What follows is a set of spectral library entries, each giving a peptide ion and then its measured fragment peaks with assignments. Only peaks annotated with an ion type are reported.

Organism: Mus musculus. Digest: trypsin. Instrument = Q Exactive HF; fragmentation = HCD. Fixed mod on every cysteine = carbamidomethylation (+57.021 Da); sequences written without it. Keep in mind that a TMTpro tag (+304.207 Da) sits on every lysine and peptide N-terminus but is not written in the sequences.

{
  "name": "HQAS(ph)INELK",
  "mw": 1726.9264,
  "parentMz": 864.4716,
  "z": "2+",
  "m_z": [305.21, 414.28, 442.27, 451.32, 542.34, 564.40, 570.33, 613.38, 641.37, 693.45, 710.39, 807.49, 815.48, 823.48, 920.58, 937.52, 989.60, 1060.63, 1066.56, 1179.65, 1188.69],
  "h": [476, 584, 999, 914, 100, 350, 688, 82, 300, 157, 380, 282, 470, 200, 91, 121, 200, 256, 155, 131, 103],
  "ion": ["cleaved tag", "a1", "b1", "y1", "a2", "y2", "b2", "a3", "b3", "y3", "b4-H3PO4", "y4", "precursor-H3PO4^2", "b5-H3PO4", "y5", "b6-H3PO4", "y6-H3PO4", "y7-H3PO4", "b7-H3PO4", "b8-H3PO4", "y8-H3PO4"]
}
Confidence: high

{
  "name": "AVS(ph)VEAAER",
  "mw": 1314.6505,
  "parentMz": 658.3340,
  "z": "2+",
  "m_z": [158.09, 175.12, 305.21, 348.26, 375.20, 376.25, 446.24, 475.32, 544.34, 609.34, 643.41, 674.35, 743.37, 772.45, 842.44, 843.49, 914.53],
  "h": [151, 999, 200, 262, 92, 513, 710, 134, 228, 890, 168, 195, 109, 301, 125, 116, 90],
  "ion": ["y1-NH3", "y1", "cleaved tag", "a1", "y3", "b1", "y4", "b2", "b3-H3PO4", "precursor-H3PO4^2", "b4-H3PO4", "y6", "y7-H3PO4", "b5-H3PO4", "y8-H3PO4", "b6-H3PO4", "b7-H3PO4"]
}
Confidence: high

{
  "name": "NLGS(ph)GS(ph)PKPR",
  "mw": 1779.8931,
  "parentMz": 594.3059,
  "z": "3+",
  "m_z": [158.09, 175.12, 255.15, 272.17, 305.21, 401.27, 419.26, 532.34, 801.53, 1264.67],
  "h": [170, 693, 327, 999, 369, 793, 561, 139, 134, 188],
  "ion": ["y1-NH3", "y1", "y2-NH3", "y2", "cleaved tag", "y4^2", "b1", "b2", "y4", "y9-H3PO4"]
}
Confidence: high